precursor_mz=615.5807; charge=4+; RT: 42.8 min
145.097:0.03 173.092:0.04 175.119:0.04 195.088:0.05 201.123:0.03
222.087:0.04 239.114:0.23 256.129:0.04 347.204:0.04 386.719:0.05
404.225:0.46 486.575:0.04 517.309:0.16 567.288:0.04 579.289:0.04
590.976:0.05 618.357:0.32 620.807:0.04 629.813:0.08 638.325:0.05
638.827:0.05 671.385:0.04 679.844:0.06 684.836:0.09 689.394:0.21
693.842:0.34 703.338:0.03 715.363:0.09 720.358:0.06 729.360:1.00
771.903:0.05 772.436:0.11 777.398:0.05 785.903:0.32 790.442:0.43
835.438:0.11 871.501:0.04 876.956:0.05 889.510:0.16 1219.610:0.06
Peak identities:
mz,ion
729.360,b14++
404.225,y4
790.442,y8
693.842,b13++
785.903,b15++
618.357,y6
239.114,b2
689.394,y7
517.309,y5
889.510,y9
772.436,y8-H2O
835.438,b16++
684.836,b13-H2O++
629.813,b12++
720.358,b14-H2O++
386.719,y8-H2O++
590.976,b17+++
195.088,int HG
876.956,b17-H2O++
579.289,b11++
347.204,y3
567.288,b6
173.092,int TA
175.119,y1
620.807,b12-H2O++
486.575,b14+++
671.385,y7-H2O
871.501,y9-H2O
145.097,int TA-CO
201.123,int VT
What it could be:
1. THGSALFTRGETQALVTATLGTAR: confident, 99%
PTMs: none
Formula: C105H175N33O35
Precursor mass error: +0.3 ppm
Explained intensity: 90%
Cleavages seen: 14 of 23
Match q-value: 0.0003
Protein: Polyribonucleotide nucleotidyltransferase (pnp, Q8X9M3)
Residues: 337-360

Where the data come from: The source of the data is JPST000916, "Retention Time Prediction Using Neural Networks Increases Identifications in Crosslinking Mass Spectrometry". The biological source of the sample is Escherichia coli. Conditions of this sample: material: Fanconi anaemia monoubiquitin ligase complex; extract: SCX fractionation; fraction: SCX 25 to 28. Protein cleavage by trypsin. Run on Q Exactive.